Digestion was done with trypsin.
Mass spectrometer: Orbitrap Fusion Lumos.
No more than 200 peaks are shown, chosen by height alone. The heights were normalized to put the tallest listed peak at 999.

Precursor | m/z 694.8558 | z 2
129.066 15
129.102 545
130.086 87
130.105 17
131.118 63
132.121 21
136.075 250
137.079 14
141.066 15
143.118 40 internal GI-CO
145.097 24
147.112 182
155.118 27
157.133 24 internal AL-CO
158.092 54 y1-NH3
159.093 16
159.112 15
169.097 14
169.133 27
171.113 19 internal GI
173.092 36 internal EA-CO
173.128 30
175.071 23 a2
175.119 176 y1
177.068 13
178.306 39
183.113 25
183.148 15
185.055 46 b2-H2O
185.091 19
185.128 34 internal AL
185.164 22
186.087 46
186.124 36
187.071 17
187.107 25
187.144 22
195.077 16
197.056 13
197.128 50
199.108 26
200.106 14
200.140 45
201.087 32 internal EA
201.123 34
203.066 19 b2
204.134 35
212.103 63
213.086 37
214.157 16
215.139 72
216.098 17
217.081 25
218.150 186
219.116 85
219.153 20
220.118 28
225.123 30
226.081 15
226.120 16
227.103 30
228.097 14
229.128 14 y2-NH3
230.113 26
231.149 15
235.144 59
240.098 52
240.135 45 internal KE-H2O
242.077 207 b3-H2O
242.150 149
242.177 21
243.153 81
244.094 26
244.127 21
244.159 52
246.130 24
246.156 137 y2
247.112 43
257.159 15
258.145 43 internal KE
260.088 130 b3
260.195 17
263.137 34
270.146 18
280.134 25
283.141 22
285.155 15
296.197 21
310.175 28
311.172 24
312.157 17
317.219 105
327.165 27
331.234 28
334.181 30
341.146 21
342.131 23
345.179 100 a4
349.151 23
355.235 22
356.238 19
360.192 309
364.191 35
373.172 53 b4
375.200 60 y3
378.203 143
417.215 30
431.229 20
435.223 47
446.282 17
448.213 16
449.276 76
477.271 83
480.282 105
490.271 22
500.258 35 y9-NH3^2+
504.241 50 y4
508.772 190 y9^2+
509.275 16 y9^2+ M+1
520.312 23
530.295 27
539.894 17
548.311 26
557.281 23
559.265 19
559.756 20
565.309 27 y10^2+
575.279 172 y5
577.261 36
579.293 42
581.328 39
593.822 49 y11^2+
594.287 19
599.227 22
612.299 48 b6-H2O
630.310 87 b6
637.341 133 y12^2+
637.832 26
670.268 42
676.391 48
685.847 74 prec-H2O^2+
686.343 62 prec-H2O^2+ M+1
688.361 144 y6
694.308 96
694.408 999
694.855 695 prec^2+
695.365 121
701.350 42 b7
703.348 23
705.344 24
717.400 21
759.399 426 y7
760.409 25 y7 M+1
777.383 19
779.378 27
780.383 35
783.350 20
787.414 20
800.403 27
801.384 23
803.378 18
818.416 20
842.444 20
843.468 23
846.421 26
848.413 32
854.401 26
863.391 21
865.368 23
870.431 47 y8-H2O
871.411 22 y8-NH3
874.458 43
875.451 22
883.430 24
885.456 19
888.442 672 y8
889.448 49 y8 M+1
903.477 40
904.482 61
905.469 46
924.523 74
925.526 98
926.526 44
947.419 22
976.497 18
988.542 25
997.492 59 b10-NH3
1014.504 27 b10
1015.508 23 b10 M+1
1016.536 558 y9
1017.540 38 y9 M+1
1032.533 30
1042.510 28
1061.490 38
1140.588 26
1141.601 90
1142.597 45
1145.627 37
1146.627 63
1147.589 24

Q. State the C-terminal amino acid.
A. Arginine [R].

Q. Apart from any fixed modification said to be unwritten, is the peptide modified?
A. The answer is no.

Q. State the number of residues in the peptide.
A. The peptide has 13 residues.

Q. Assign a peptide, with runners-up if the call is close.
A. DSGIKEALAEEAR (prob. 0.99)

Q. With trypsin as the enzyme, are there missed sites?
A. Yes: after K5 (1 in all).